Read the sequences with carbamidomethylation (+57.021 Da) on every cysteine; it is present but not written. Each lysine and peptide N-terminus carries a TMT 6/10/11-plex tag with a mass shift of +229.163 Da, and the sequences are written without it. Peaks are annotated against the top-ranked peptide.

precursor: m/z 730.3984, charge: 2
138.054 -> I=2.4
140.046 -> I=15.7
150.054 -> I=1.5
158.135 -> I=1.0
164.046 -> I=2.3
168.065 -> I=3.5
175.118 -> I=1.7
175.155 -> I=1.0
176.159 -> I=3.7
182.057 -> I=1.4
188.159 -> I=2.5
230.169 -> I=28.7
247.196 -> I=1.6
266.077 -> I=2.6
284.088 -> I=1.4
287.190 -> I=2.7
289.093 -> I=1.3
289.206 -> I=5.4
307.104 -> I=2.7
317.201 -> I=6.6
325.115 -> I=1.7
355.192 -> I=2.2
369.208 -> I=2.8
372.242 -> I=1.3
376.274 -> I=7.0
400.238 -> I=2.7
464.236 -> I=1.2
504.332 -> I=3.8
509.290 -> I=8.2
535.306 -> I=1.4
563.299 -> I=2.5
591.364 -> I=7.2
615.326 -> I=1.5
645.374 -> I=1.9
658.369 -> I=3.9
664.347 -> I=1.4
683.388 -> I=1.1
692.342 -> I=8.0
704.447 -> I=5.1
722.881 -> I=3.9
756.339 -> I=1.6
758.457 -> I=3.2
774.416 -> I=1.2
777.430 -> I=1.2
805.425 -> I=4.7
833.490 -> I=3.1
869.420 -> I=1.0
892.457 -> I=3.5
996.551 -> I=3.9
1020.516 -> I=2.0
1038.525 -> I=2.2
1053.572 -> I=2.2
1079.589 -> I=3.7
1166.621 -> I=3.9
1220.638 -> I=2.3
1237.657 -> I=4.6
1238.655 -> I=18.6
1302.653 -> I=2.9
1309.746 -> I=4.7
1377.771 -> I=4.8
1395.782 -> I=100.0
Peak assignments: [(376.27, "y1 +K"), (504.33, "y2 +Q"), (591.36, "y3 +S"), (704.45, "y4 +L"), (833.49, "y5 +E"), (996.55, "y6 +Y"), (317.20, "b1 +S"), (464.24, "b2 +M(+15.99)"), (756.34, "b4 +YE"), (869.42, "b5 +L"), (1079.59, "y7-CH4SO"), (400.24, "b2-CH4SO"), (563.30, "b3-CH4SO"), (692.34, "b4-CH4SO"), (805.43, "b5-CH4SO"), (892.46, "b6-CH4SO"), (1020.52, "b7-CH4SO"), (289.21, "a1"), (230.17, "intact tag")]
Ranked matches:
#1 SM(+15.99)YELSQK [probable, 90%]
PTMs: oxidation on M2
Molecular formula: C58[13C]8H108N12[15N]2O20S
Error: +1.9 ppm
Matched intensity: 30%
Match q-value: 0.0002
Taxon: Nematostella vectensis
Measured neutral mass: 1458.782 Da

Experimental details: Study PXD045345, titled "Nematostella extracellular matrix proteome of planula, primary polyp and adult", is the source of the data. Biological source: Nematostella vectensis. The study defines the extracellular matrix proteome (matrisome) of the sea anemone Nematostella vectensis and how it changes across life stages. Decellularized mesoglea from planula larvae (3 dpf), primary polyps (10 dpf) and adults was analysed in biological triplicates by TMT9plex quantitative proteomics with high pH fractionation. Sample details: material: decellularized mesoglea (extracellular matrix). Enzyme: trypsin. Acquisition was done on Q Exactive.